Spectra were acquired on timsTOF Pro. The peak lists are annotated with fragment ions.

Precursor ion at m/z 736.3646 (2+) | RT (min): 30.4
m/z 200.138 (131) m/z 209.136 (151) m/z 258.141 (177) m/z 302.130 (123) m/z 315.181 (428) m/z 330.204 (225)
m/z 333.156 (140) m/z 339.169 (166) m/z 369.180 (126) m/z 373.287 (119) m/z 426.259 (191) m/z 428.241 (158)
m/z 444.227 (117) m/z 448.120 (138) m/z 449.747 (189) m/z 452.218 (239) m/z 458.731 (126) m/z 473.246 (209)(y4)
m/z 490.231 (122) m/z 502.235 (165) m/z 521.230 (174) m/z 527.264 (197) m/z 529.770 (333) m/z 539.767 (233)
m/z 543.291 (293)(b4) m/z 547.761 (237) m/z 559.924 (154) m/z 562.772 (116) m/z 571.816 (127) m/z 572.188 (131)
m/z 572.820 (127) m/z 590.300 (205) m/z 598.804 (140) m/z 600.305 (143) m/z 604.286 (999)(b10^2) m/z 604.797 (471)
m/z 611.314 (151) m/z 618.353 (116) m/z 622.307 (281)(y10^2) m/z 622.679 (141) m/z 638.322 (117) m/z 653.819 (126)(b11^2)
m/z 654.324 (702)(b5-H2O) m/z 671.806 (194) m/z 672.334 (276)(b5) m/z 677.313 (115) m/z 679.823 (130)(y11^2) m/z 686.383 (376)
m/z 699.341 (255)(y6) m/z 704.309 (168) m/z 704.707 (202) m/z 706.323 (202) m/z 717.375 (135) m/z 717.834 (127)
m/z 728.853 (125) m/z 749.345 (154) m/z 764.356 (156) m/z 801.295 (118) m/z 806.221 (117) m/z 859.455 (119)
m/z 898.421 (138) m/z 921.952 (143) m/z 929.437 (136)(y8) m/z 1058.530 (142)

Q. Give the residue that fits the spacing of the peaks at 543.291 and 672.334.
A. The residue mass of glutamate (E) is 129.043, which matches the gap of 129.043.

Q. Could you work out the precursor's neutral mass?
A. Multiplying (m/z − 1.00728) by 2 gives a neutral mass of 1470.715 Da.

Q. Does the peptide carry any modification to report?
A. No modification to report.

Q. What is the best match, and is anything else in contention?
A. IDWKETPEAHVF
Match probability: 99%

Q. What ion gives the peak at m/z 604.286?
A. Identity of m/z 604.286: b10^2 - the first 10 residues (IDWKETPEAH), charge 2+.